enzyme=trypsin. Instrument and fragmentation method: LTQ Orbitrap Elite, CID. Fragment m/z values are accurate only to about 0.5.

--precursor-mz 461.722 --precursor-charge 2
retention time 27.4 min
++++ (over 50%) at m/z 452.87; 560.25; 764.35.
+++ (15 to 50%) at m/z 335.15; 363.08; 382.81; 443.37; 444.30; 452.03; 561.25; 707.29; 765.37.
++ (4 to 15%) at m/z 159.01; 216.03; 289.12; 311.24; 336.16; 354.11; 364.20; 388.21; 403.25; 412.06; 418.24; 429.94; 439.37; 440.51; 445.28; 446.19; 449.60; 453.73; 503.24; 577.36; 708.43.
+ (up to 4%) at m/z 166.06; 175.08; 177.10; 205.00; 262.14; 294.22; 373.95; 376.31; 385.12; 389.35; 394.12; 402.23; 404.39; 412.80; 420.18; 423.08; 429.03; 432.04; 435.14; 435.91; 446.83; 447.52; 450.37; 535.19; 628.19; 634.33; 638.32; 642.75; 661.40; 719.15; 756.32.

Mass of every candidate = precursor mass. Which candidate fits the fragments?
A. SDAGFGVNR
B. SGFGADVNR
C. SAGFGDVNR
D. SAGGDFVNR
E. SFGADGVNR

Option C: SAGFGDVNR. Matched fragment ions of the b and y series: 7 for A, 9 for B, 16 for C, 12 for D and 9 for E.

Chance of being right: 99%
Fragment matches: y5 = 560.25, y7 = 764.35, parent-H2O++ = 452.87, y7++ = 382.81, a4 = 335.15, b4 = 363.08, y5 iso1 = 561.25, y7 iso1 = 765.37, y6 = 707.29, b2 = 159.01, y4 = 503.24, b3 = 216.03, y3 = 388.21, y8++ = 418.24, y2 = 289.12, b4 iso1 = 364.20, y6 iso1 = 708.43, b6 = 535.19, b5 = 420.18, y1 = 175.08, b5-H2O = 402.23, y3 iso1 = 389.35, b7 = 634.33